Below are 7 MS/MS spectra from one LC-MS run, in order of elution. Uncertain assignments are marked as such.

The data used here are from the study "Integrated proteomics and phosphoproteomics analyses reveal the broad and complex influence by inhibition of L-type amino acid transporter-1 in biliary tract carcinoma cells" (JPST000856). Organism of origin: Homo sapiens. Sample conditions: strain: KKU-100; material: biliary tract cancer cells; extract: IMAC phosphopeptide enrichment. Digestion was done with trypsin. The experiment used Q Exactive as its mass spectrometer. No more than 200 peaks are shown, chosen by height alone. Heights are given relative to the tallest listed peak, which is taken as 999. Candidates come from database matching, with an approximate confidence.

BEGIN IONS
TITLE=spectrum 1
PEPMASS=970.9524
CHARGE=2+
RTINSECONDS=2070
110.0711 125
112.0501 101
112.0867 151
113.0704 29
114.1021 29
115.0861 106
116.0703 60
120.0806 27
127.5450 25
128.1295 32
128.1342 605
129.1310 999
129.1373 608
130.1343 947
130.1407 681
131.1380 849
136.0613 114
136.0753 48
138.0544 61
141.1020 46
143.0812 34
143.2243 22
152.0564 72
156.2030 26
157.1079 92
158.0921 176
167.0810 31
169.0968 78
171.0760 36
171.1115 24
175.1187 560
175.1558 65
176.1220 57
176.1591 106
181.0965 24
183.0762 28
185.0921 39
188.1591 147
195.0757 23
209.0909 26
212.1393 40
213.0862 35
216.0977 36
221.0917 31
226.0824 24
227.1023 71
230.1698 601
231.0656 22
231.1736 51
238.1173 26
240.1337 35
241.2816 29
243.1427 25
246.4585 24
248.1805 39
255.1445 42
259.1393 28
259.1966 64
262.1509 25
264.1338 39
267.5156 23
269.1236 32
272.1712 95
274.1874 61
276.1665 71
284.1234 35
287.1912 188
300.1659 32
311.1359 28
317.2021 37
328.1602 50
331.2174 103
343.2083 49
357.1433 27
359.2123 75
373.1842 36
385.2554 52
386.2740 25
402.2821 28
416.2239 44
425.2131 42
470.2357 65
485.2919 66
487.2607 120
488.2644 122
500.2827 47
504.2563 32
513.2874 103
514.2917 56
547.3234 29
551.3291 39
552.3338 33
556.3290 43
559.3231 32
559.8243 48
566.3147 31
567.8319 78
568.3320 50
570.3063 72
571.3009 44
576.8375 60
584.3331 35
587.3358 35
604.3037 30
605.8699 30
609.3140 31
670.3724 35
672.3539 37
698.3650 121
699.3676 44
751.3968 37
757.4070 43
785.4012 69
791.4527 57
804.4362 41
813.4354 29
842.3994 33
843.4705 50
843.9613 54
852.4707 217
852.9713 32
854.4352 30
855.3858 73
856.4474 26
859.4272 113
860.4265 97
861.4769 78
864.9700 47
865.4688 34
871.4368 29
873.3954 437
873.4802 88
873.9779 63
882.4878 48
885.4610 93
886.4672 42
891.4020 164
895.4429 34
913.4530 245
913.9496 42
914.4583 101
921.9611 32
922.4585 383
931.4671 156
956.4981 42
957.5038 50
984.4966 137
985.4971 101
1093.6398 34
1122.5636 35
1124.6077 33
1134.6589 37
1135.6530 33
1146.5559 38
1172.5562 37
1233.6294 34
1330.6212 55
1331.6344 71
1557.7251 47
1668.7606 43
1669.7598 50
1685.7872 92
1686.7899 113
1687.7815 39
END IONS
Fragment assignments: 175.12 y1 +R, 276.17 y2 +T, 287.19 b1 +(+229.16)-G, 513.29 b3 +PE, 570.31 b4 +G, 698.37 b5 +Q, 785.40 b6 +S, 913.45 b7 +Q, 984.50 b8 +A, 157.11 y1-H2O, 158.09 y1-NH3, 259.14 y2-NH3, 416.22 y4-H3PO4, 604.30 y6-H3PO4, 859.43 y9-H3PO4, 1330.62 y14-H3PO4, 895.44 b7-H2O, 259.20 a1, 485.29 a3, 670.37 a5, 757.41 a6, 885.46 a7, 956.50 a8, 921.96 prec-H3PO4^2, 240.13 int. APA, 284.12 int. PEG, 112.09 R-NH3 immonium, 230.17 cleaved tag, 128.13 reporter ion, 128.13 reporter ion, 129.13 reporter ion, 129.14 reporter ion, 130.13 reporter ion, 130.14 reporter ion, 131.14 reporter ion, 176.12 y1 iso1, 231.17 cleaved tag iso1, 514.29 b3 iso1, 699.37 b5 iso1, 860.43 y9-H3PO4 iso1, 886.47 a7 iso1, 914.46 b7 iso1, 957.50 a8 iso1, 985.50 b8 iso1, 1331.63 y14-H3PO4 iso1
Likeliest peptide: (+229.16)-GPEGQSQAPASTSAS(+79.97)TR, toss-up, 55%; else (+229.16)-GPEGQSQAPAS(+79.97)TSASTR, long shot, 15%; else (+229.16)-GPEGQSQAPASTS(+79.97)ASTR, long shot, 10%; else (+229.16)-GPEGQSQAPASTSAST(+79.97)R, long shot, 10%
Observed mass: 1939.890 Da

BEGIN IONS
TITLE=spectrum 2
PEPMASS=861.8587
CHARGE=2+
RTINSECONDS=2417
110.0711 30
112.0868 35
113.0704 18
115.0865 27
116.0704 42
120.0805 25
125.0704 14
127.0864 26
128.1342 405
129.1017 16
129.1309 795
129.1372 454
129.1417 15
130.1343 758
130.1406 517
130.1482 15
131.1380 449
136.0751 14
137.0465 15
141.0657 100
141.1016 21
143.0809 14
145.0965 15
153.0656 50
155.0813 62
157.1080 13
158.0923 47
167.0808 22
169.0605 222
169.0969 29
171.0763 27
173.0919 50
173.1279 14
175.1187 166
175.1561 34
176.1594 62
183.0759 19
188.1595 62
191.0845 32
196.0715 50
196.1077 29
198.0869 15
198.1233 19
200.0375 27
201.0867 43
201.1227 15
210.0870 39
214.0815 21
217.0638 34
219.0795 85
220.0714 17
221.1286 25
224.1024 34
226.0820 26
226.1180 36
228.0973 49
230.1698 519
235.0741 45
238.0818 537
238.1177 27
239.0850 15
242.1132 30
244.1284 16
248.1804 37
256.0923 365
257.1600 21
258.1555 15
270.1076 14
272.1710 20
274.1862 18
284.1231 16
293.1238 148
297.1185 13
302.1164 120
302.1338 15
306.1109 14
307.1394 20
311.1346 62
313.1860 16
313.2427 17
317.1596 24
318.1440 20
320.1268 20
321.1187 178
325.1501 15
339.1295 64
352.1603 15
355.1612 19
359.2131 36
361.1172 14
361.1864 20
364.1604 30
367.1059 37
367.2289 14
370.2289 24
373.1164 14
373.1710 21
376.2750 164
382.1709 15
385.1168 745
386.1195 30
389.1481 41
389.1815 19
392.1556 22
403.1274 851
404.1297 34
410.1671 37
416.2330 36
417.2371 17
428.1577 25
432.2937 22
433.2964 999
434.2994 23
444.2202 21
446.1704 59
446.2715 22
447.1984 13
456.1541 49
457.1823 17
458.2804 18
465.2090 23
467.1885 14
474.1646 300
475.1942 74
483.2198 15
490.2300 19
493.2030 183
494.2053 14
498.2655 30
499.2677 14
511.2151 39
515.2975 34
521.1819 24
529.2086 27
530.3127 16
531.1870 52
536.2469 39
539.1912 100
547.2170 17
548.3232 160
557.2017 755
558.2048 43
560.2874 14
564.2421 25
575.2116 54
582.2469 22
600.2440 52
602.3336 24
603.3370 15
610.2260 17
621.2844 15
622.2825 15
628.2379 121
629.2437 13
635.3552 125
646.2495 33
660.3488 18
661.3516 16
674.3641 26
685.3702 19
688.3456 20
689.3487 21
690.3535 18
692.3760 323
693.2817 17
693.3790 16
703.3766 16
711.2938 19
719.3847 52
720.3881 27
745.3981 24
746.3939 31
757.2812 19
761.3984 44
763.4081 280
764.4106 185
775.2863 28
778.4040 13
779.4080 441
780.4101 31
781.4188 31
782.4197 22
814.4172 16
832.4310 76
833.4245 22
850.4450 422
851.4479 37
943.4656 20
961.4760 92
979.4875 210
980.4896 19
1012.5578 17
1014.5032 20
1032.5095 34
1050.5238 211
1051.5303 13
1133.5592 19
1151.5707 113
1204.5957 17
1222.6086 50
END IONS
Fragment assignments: 376.28 y1 +K(+229.16), 433.30 y2 +G, 548.32 y3 +D, 635.36 y4 +S, 692.38 y5 +G, 779.41 y6 +S, 850.45 y7 +A, 979.49 y8 +E, 1050.52 y9 +A, 1151.57 y10 +T, 1222.61 y11 +A, 530.31 y3-H2O, 674.36 y5-H2O, 761.40 y6-H2O, 832.43 y7-H2O, 961.48 y8-H2O, 1032.51 y9-H2O, 1133.56 y10-H2O, 1204.60 y11-H2O, 169.06 b2-H2O, 256.09 b3-H3PO4, 403.13 b4-H3PO4, 474.16 b5-H3PO4, 575.21 b6-H3PO4, 646.25 b7-H3PO4, 775.29 b8-H3PO4, 145.10 int. AT-CO, 155.08 int. AT-H2O, 173.09 int. AT, 183.08 int. AE-H2O, 191.08 int. M(+15.99)A-CO, 201.09 int. AE, 219.08 int. M(+15.99)A, 226.12 int. ATA-H2O, 244.13 int. ATA, 284.12 int. TAE-H2O, 302.12 int. M(+15.99)AT-H2O, 302.13 int. TAE, 320.13 int. M(+15.99)AT, 373.17 int. ATAE, 230.17 cleaved tag, 128.13 reporter ion, 129.13 reporter ion, 129.14 reporter ion, 129.14 reporter ion, 130.13 reporter ion, 130.14 reporter ion, 130.15 reporter ion, 131.14 reporter ion, 404.13 b4-H3PO4 iso1, 434.30 y2 iso1, 693.38 y5 iso1, 780.41 y6 iso1, 781.42 y6 iso2, 782.42 y6 iso3, 851.45 y7 iso1, 980.49 y8 iso1, 1051.53 y9 iso1
Likeliest peptide: (+42.01)-SGS(+79.97)M(+15.99)ATAEASGSDGK(+229.16), toss-up, 60%; else (+42.01)-S(+79.97)GSM(+15.99)ATAEASGSDGK(+229.16), toss-up, 40%
Observed mass: 1721.703 Da

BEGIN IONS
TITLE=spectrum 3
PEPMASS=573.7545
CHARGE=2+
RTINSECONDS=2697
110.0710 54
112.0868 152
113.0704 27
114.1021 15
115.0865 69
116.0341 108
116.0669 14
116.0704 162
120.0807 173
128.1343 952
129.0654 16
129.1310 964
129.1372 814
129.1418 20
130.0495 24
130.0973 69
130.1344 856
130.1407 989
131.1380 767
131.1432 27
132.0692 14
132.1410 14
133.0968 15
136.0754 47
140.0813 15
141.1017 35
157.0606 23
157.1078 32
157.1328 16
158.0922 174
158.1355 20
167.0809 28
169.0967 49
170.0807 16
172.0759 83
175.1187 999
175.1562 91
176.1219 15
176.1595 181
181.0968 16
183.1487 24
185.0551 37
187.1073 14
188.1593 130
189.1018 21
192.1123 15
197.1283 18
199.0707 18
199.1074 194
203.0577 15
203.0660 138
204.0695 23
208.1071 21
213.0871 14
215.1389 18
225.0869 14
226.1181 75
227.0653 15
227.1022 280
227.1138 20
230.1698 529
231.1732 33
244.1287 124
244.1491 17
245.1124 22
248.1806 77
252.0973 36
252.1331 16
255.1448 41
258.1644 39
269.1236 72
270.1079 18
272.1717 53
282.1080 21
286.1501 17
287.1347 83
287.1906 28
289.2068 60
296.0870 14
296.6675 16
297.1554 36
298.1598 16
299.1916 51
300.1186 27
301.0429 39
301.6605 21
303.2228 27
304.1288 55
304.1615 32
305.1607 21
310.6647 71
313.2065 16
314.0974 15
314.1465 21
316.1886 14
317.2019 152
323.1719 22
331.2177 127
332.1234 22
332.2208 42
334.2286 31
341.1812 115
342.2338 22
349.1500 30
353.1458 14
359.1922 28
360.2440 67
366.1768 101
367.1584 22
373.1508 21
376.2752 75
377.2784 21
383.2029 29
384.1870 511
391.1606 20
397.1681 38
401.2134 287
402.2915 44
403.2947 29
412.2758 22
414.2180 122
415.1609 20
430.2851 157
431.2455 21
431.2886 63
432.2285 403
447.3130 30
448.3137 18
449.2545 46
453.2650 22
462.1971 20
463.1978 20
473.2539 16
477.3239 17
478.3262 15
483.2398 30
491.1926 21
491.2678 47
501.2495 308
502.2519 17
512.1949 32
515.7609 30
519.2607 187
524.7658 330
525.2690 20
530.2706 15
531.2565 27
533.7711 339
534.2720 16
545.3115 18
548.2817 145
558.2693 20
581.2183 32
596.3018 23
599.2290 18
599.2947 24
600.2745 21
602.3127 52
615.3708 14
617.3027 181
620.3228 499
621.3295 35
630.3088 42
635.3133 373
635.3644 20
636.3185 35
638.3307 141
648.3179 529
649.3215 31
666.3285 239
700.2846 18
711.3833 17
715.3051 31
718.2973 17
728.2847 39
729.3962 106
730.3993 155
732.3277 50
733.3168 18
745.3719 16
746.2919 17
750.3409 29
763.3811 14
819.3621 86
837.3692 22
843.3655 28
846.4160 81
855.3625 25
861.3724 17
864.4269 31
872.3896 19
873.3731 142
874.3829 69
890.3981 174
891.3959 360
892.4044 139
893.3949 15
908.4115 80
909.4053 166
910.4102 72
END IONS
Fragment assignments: 175.12 y1 +R, 304.16 y2 +E, 401.21 y3 +P, 548.28 y4 +F, 635.31 y5 +S, 750.34 y6 +D, 397.17 b1 +(+229.16)-S(+79.97), 512.19 b2 +D, 599.23 b3 +S, 746.29 b4 +F, 157.11 y1-H2O, 158.09 y1-NH3, 286.15 y2-H2O, 287.13 y2-NH3, 383.20 y3-H2O, 384.19 y3-NH3, 530.27 y4-H2O, 531.26 y4-NH3, 617.30 y5-H2O, 732.33 y6-H2O, 733.32 y6-NH3, 367.16 y6-NH3^2, 414.22 b2-H3PO4, 501.25 b3-H3PO4, 581.22 b3-H2O, 648.32 b4-H3PO4, 728.28 b4-H2O, 745.37 b5-H3PO4, 718.30 a4, 524.77 prec-H3PO4^2, 112.09 R-NH3 immonium, 120.08 F immonium, 230.17 cleaved tag, 128.13 reporter ion, 129.13 reporter ion, 129.14 reporter ion, 129.14 reporter ion, 130.13 reporter ion, 130.14 reporter ion, 131.14 reporter ion, 131.14 reporter ion, 132.14 reporter ion iso1, 176.12 y1 iso1, 231.17 cleaved tag iso1, 502.25 b3-H3PO4 iso1, 525.27 prec-H3PO4^2 iso1, 636.32 y5 iso1, 649.32 b4-H3PO4 iso1
Likeliest peptide: (+229.16)-S(+79.97)DSFPER, very likely, 90%; else (+229.16)-SDS(+79.97)FPER, long shot, 5%
Observed mass: 1145.494 Da
Order not fixed by the main ion series: none

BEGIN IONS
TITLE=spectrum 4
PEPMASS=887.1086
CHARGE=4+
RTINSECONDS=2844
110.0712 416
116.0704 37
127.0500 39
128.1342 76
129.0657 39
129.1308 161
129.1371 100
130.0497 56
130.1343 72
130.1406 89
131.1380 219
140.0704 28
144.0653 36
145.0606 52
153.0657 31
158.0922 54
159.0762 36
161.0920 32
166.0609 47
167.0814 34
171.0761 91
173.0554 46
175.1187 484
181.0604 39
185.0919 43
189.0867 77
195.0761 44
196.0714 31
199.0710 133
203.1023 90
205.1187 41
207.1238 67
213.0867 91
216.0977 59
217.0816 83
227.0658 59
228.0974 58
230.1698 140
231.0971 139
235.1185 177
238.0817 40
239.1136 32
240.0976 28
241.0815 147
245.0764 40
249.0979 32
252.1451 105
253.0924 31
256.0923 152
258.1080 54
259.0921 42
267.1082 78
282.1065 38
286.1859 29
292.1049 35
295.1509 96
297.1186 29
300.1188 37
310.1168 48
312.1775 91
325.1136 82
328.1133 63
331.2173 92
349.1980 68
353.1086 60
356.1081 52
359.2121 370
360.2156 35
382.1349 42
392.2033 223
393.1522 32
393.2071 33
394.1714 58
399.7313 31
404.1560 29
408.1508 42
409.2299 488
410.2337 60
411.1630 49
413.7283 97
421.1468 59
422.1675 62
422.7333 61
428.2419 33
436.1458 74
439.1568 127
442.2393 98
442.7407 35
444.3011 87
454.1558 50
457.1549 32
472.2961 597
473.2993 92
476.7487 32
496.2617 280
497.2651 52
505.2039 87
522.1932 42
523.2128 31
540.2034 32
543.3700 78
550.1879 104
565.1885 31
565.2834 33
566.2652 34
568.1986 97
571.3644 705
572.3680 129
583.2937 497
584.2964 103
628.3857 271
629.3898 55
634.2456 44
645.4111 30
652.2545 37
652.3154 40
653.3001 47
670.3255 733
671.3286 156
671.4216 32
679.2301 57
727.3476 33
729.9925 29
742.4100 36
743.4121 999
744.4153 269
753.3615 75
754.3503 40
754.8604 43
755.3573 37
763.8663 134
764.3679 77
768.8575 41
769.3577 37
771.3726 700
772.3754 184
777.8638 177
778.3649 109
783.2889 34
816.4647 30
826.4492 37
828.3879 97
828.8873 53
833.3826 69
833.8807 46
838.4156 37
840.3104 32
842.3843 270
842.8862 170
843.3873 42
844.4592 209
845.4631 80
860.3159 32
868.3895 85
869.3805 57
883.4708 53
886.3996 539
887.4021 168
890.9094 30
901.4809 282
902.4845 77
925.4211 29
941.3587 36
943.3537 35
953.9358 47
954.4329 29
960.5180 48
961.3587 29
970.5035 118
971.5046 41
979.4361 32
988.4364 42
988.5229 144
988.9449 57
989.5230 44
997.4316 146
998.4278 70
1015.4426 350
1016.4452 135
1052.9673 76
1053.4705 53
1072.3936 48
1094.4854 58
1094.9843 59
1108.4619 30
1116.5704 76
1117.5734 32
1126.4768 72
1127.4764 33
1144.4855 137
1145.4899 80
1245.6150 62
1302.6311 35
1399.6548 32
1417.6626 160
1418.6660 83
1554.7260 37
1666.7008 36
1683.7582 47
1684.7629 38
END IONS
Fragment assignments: 175.12 y1 +R, 312.18 y2 +H, 409.23 y3 +P, 205.12 y3^2, 496.26 y4 +S, 583.29 y5 +S, 670.33 y6 +S, 771.37 y7 +T, 1015.44 y9 +ED, 1144.49 y10 +E, 359.21 b1 +(+229.16)-E, 472.30 b2 +L, 571.36 b3 +V, 628.39 b4 +G, 743.41 b5 +D, 844.46 b6 +T, 901.48 b7 +G, 1116.57 b9 +SQ, 1245.62 b10 +E, 1302.63 b11 +G, 1417.66 b12 +D, 1554.73 b13 +H, 777.86 b13^2, 1683.76 b14 +E, 842.38 b14^2, 890.91 b15^2 +P, 158.09 y1-NH3, 295.15 y2-NH3, 392.20 y3-NH3, 565.28 y5-H2O, 566.27 y5-NH3, 652.32 y6-H2O, 653.30 y6-NH3, 753.36 y7-H2O, 754.35 y7-NH3, 868.39 y8-H2O, 869.38 y8-NH3, 997.43 y9-H2O, 1126.48 y10-H2O, 826.45 b6-H2O, 883.47 b7-H2O, 970.50 b8-H2O, 1399.65 b12-H2O, 768.86 b13-H2O^2, 833.38 b14-H2O^2, 925.42 b16-H3PO4^2, 953.94 b17-H3PO4^2, 331.22 a1, 444.30 a2, 543.37 a3, 816.46 a6, 127.05 int. GS-H2O, 145.06 int. GS, 159.08 int. TG, 161.09 int. TS-CO, 167.08 int. SP-H2O, 171.08 int. TS-H2O, 173.06 int. GD, 185.09 int. SP, 189.09 int. TS, 199.07 int. DT-H2O, 203.10 int. ET-CO, 207.12 int. PH-CO, 213.09 int. ET-H2O, 216.10 int. SQ, 217.08 int. DT, 227.07 int. ED-H2O, 231.10 int. ET, 235.12 int. PH, 239.11 int. HE-CO, 240.10 int. QE-H2O, 241.08 int. EE-H2O, 245.08 int. ED, 249.10 int. HE-H2O, 253.09 int. DH, 258.11 int. QE, 259.09 int. EE, 267.11 int. HE, 310.12 int. GDH, 382.13 int. DHE, 439.16 int. EGDH, 110.07 H immonium, 230.17 cleaved tag, 128.13 reporter ion, 129.13 reporter ion, 129.14 reporter ion, 130.13 reporter ion, 130.14 reporter ion, 131.14 reporter ion, 360.22 b1 iso1, 393.21 y3-NH3 iso1, 410.23 y3 iso1, 473.30 b2 iso1, 497.27 y4 iso1, 572.37 b3 iso1, 584.30 y5 iso1, 629.39 b4 iso1, 671.33 y6 iso1, 744.42 b5 iso1, 755.36 y7-NH3 iso1, 769.36 b13-H2O^2 iso1, 772.38 y7 iso1, 778.36 b13^2 iso1, 833.88 b14-H2O^2 iso1, 842.89 b14^2 iso1, 843.39 b14^2 iso2, 845.46 b6 iso1, 902.48 b7 iso1, 954.43 b17-H3PO4^2 iso1, 971.50 b8-H2O iso1, 998.43 y9-H2O iso1, 1016.45 y9 iso1, 1117.57 b9 iso1, 1127.48 y10-H2O iso1, 1145.49 y10 iso1, 1418.67 b12 iso1, 1684.76 b14 iso1
Likeliest peptide: (+229.16)-ELVGDTGSQEGDHEPS(+79.97)GS(+79.97)ETEEDTSSSPHR, very likely, 85%; else (+229.16)-ELVGDTGSQEGDHEPS(+79.97)GSET(+79.97)EEDTSSSPHR, long shot, 5%; else (+229.16)-ELVGDTGSQEGDHEPSGS(+79.97)ET(+79.97)EEDTSSSPHR, long shot, 5%
Observed mass: 3544.405 Da
Order not fixed by the main ion series: S8-Q9, S16-T20, E22-D23

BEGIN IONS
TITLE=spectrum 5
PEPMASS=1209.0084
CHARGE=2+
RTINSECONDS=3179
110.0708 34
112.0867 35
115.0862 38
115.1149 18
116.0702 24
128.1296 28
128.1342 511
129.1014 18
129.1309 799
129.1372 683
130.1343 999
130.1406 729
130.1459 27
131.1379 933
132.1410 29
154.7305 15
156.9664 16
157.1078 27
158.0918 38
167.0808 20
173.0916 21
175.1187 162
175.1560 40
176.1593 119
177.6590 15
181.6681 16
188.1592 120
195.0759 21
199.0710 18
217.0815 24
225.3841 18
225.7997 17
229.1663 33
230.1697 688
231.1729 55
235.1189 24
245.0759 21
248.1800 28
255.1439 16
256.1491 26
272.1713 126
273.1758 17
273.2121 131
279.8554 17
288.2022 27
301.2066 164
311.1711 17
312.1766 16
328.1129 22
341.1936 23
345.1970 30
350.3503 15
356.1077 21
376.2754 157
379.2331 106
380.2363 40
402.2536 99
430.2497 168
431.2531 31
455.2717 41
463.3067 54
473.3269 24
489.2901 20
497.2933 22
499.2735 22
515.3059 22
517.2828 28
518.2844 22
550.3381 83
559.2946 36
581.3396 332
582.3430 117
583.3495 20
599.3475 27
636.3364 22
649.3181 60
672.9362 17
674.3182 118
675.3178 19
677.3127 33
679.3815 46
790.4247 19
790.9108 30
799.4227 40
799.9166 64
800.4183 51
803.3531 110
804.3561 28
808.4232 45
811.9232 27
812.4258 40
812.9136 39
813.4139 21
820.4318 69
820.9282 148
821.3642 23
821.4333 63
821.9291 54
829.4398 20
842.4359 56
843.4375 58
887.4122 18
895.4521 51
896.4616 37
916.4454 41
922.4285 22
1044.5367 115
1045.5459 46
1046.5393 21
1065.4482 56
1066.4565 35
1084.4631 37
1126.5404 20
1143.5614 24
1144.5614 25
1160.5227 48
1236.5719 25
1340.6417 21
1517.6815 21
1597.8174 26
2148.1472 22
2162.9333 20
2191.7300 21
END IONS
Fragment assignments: 376.28 y1 +K(+229.16), 463.31 y2 +S, 550.34 y3 +S, 679.38 y4 +E, 808.42 y5 +E, 895.45 y6 +S, 301.21 b1 +(+229.16)-A, 430.25 b2 +E, 517.28 b3 +S, 677.31 b4 +C(+57.02), 1236.57 y9-H2O, 499.27 b3-H2O, 803.35 b6-H3PO4, 1065.45 b8-H3PO4, 273.21 a1, 402.25 a2, 489.29 a3, 649.32 a4, 230.17 cleaved tag, 128.13 reporter ion, 128.13 reporter ion, 129.13 reporter ion, 129.14 reporter ion, 130.13 reporter ion, 130.14 reporter ion, 130.15 reporter ion, 131.14 reporter ion, 132.14 reporter ion iso1, 231.17 cleaved tag iso1, 431.25 b2 iso1, 804.36 b6-H3PO4 iso1, 896.46 y6 iso1, 1066.46 b8-H3PO4 iso1
Likeliest peptide: (+229.16)-AESC(+57.02)GS(+79.97)FDETESEESSK(+229.16), toss-up, 50%; else (+229.16)-AESC(+57.02)GSFDET(+79.97)ESEESSK(+229.16), toss-up, 50%
Observed mass: 2416.002 Da

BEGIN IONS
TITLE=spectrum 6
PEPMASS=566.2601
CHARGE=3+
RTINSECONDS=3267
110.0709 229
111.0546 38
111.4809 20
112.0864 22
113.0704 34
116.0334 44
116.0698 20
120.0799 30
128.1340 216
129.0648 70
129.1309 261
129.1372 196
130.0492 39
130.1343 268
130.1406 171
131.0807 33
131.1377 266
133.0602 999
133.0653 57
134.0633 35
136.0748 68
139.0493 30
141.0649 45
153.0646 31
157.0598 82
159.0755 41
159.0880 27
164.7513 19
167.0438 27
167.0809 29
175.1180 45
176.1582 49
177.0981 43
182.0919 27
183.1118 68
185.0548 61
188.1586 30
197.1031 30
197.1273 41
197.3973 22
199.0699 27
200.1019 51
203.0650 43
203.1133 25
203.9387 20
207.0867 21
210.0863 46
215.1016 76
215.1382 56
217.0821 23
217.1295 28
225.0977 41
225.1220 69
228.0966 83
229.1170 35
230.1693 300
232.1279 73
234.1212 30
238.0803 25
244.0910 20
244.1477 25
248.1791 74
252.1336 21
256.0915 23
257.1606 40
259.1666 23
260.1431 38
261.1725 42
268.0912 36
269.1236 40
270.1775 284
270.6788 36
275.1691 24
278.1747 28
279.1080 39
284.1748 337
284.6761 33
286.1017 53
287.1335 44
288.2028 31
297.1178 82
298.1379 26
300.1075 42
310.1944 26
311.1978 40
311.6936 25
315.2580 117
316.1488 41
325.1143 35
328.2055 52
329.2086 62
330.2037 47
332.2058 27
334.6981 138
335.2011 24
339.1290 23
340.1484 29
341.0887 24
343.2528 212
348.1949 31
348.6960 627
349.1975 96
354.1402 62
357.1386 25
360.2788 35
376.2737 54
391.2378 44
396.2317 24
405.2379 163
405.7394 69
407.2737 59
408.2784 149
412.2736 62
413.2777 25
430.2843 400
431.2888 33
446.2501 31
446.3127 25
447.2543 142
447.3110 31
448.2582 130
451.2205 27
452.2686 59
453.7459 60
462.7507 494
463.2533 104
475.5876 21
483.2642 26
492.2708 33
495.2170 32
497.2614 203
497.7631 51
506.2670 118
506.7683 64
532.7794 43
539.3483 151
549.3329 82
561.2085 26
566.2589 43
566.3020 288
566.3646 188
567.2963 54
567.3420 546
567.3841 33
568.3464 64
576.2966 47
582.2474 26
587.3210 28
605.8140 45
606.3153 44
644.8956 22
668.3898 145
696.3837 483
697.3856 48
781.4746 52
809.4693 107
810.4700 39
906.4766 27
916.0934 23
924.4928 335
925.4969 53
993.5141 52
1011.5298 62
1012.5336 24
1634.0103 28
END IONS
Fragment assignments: 133.06 y1 +N, 232.13 y2 +V, 343.25 b1 +(+229.16)-I, 430.28 b2 +S, 284.17 b3^2 +H, 696.38 b4 +E, 348.70 b4^2, 809.47 b5 +L, 405.24 b5^2, 924.49 b6 +D, 462.75 b6^2, 1011.53 b7 +S, 506.27 b7^2, 116.03 y1-NH3, 215.10 y2-NH3, 412.27 b2-H2O, 549.33 b3-H2O, 275.17 b3-H2O^2, 396.23 b5-H2O^2, 906.48 b6-H2O, 453.75 b6-H2O^2, 993.51 b7-H2O, 497.26 b7-H2O^2, 532.78 b8-H2O^2, 576.30 b9-H3PO4^2, 315.26 a1, 539.35 a3, 668.39 a4, 781.47 a5, 566.26 prec^3, 131.08 int. SA-CO, 141.06 int. SA-H2O, 159.08 int. SA, 185.05 int. DS-H2O, 197.10 int. SH-CO, 199.07 int. SE-H2O, 203.07 int. DS, 207.09 int. SH-H2O, 217.08 int. SE, 225.10 int. SH, 229.12 int. LD, 298.14 int. LDS-H2O, 316.15 int. LDS, 354.14 int. SHE, 495.22 int. HELD, 110.07 H immonium, 230.17 cleaved tag, 128.13 reporter ion, 129.13 reporter ion, 129.14 reporter ion, 130.13 reporter ion, 130.14 reporter ion, 131.14 reporter ion, 134.06 y1 iso1, 284.68 b3^2 iso1, 349.20 b4^2 iso1, 405.74 b5^2 iso1, 413.28 b2-H2O iso1, 431.29 b2 iso1, 463.25 b6^2 iso1, 497.76 b7-H2O^2 iso1, 506.77 b7^2 iso1, 697.39 b4 iso1, 810.47 b5 iso1, 925.50 b6 iso1, 1012.53 b7 iso1
Likeliest peptide: (+229.16)-ISHELDSAS(+79.97)SEVN, toss-up, 60%; else (+229.16)-ISHELDS(+79.97)ASSEVN, long shot, 30%; else (+229.16)-ISHELDSASS(+79.97)EVN, long shot, 5%
Observed mass: 1695.758 Da

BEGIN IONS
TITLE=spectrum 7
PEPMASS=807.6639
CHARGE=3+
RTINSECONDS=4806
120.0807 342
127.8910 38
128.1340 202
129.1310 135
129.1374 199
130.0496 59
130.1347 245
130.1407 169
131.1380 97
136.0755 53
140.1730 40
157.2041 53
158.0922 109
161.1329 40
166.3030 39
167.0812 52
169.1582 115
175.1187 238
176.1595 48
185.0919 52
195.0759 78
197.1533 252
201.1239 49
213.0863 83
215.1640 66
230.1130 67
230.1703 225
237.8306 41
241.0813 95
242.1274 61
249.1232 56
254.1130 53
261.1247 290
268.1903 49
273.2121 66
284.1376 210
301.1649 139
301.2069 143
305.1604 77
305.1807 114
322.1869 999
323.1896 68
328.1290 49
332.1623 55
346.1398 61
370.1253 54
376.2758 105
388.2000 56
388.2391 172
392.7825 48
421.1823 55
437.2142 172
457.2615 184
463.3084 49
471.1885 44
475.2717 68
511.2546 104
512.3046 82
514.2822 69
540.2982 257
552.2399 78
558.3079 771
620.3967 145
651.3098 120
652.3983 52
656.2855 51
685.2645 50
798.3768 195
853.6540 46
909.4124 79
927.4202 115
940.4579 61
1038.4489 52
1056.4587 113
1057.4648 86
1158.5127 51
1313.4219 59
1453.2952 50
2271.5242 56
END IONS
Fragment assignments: 175.12 y1 +R, 322.19 y2 +F, 437.21 y3 +D, 552.24 y4 +D, 651.31 y5 +V, 798.38 y6 +F, 301.21 b1 +(+229.16)-A, 388.24 b2 +S, 475.27 b3 +S, 656.29 b4 +T(+79.97), 158.09 y1-NH3, 305.16 y2-NH3, 909.41 y7-H2O, 457.26 b3-H2O, 558.31 b4-H3PO4, 273.21 a1, 167.08 int. PS-H2O, 185.09 int. PS, 120.08 F immonium, 230.17 cleaved tag, 128.13 reporter ion, 129.13 reporter ion, 129.14 reporter ion, 130.13 reporter ion, 130.14 reporter ion, 131.14 reporter ion, 323.19 y2 iso1
Likeliest peptide: (+229.16)-ASST(+79.97)PSSET(+79.97)QEEFVDDFR, toss-up, 40%; else (+229.16)-ASST(+79.97)PS(+79.97)SETQEEFVDDFR, long shot, 30%; else (+229.16)-ASST(+79.97)PSS(+79.97)ETQEEFVDDFR, long shot, 25%
Observed mass: 2419.970 Da